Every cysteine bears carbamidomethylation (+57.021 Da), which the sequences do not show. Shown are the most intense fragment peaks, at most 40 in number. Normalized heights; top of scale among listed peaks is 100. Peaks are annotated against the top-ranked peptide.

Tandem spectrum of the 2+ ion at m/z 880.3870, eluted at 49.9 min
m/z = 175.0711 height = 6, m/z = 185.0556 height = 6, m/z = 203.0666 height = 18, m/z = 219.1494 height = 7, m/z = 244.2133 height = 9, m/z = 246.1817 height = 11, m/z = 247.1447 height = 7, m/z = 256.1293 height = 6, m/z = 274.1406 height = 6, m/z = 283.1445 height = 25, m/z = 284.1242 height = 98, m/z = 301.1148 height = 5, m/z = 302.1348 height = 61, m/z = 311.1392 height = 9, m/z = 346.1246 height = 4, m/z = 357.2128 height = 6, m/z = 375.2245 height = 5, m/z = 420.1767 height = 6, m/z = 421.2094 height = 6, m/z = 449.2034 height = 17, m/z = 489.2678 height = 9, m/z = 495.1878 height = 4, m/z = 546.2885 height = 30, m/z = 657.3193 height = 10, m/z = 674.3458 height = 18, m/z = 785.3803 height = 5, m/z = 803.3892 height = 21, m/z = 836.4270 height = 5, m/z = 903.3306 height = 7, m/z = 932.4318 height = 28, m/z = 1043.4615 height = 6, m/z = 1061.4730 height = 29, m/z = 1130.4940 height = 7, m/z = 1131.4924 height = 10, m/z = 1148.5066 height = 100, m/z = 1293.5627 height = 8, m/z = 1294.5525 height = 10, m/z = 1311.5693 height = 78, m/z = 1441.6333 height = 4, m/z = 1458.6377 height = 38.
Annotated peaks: 1148.5066 y_10, 284.1242 b_3-H2O, 1311.5693 y_11, 302.1348 b_3, 1458.6377 y_12, 546.2885 y_5, 1061.4730 y_9, 932.4318 y_8, 283.1445 internal FY-CO, 803.3892 y_7, 203.0666 b_2, 674.3458 y_6, 449.2034 b_4, 246.1817 y_2, 657.3193 y_6-NH3, 1294.5525 y_11-NH3, 489.2678 y_4, 311.1392 internal FY, 1293.5627 y_11-H2O, 219.1494 internal VF-CO, 1130.4940 y_10-H2O, 247.1447 internal VF, 175.0711 a_2, 357.2128 y_3-H2O, 1043.4615 y_9-H2O, 421.2094 a_4, 274.1406 a_3, 185.0556 b_2-H2O, 301.1148 internal GNE, 375.2245 y_3, 785.3803 y_7-H2O, 346.1246 internal SEE
Interpretation: DSVFYSEEEQGNEVK - 99%
Calculated monoisotopic mass: 1758.7584 Da
Error: +0.6 ppm
Bonds covered: 12 of 14
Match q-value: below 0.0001
Protein: Vacuolar protein sorting 35 (EHI_002990, A0A8U0WP17)
Position in protein: 7-21
Species: Entamoeba histolytica
Neutral mass: 1758.759 Da
Residues the ladder does not order: D1-S2, V14-K15

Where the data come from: The material is from Entamoeba histolytica HM-1:IMSS. Peptides were produced with trypsin as the protease. Instrument: Orbitrap Fusion Lumos.